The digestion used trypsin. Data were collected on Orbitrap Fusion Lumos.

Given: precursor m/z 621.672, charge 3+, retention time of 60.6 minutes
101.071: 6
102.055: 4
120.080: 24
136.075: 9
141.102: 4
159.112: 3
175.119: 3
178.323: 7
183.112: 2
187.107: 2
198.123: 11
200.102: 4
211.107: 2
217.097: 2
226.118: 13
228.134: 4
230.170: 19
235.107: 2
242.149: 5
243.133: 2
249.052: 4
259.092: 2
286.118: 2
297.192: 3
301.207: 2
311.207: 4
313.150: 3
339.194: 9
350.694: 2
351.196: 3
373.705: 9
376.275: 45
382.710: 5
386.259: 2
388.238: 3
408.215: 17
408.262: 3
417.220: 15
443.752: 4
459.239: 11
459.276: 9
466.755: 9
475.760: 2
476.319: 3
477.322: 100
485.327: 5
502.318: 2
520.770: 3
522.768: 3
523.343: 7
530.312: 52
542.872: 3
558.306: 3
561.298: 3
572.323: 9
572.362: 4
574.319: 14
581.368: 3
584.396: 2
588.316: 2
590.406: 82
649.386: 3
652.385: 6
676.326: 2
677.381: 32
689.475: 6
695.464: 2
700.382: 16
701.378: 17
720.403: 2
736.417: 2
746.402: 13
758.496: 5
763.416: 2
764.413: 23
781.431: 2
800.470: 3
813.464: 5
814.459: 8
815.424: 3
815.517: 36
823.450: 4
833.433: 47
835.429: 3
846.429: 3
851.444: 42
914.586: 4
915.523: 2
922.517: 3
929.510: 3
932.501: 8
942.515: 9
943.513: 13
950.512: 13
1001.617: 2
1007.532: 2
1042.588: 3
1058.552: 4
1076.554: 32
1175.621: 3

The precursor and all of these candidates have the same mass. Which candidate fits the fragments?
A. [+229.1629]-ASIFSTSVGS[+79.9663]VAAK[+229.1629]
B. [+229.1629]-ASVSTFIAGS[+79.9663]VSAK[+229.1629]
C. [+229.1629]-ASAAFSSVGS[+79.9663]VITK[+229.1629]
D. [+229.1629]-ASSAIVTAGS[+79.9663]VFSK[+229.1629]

C fits best. Per candidate, the matched b and y ions number 3 for A, 3 for B, 13 for C and 3 for D.

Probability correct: 99%
Matched peaks:
- y2, 477.322
- y3, 590.406
- b4, 530.312
- b7-H2O, 833.433
- y1, 376.275
- b7, 851.444
- y6-H3PO4, 815.517
- b10-H3PO4, 1076.554
- b5, 677.381
- imm(F), 120.080
- b6, 764.413
- tag ion, 230.170
- b6-H2O, 746.402
- b8, 950.512
- b3, 459.276
- b8-H2O, 932.501
- y4, 689.475
- y5-H3PO4, 758.496
- a7, 823.450
- y7-H3PO4, 914.586
- b11-H3PO4, 1175.621
- b2, 388.238
- internal-SV-CO, 159.112
- a5, 649.386
- y6-H3PO4 2+, 408.262
- a8, 922.517
- internal-SV, 187.107
- internal-FS-H2O, 217.097
- b9, 1007.532
- b1, 301.207
- a6, 736.417
- a4, 502.318
- internal-FS, 235.107
- y8-H3PO4, 1001.617